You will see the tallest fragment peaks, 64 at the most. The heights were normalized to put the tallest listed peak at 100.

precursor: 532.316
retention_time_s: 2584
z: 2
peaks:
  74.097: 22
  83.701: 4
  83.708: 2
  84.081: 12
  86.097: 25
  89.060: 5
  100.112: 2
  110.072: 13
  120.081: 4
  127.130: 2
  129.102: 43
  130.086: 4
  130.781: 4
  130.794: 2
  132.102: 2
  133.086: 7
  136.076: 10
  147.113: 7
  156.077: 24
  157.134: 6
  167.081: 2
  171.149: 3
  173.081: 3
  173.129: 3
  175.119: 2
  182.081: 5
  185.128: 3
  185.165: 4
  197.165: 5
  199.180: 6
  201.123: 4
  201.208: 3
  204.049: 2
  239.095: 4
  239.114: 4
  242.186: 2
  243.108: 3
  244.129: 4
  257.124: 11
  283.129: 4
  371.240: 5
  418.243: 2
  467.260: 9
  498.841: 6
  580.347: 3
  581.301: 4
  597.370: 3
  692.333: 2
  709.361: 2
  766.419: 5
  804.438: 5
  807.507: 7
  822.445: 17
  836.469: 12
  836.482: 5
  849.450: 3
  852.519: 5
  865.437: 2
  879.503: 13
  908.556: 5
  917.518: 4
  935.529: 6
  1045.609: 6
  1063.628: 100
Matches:
1. KILQNPITH (firm, 99%)
Modifications: none
Calculated monoisotopic mass: 1062.6186 Da
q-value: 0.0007
From protein: Centrosome-associated protein ALMS1 (ALMS1, Q8TCU4)
Protein positions: 3634-3642
Matched peaks: 84.081 [immonium K-17]; 86.097 [immonium L/I]; 110.072 [immonium H]; 156.077 [y1]; 239.114 [y2-18]; 242.186 [b2]; 257.124 [y2]; 467.260 [y4]; 580.347 [b5-17]; 581.301 [y5]; 597.370 [b5]; 692.333 [y6-17]; 709.361 [y6]; 804.438 [y7-18]; 807.507 [b7]; 822.445 [y7]; 908.556 [b8]; 917.518 [y8-18]; 935.529 [y8]; 1063.628 [parent]

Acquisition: The sample under study is from Homo sapiens. Sample conditions: material: lung tumor tissue; clinical group: non-small cell lung carcinoma; extract: MHC class I immunoprecipitation (W6/32), eluted peptides. A protease was not used on the sample before the peptides were measured. What were the spectra measured on? orbitrap.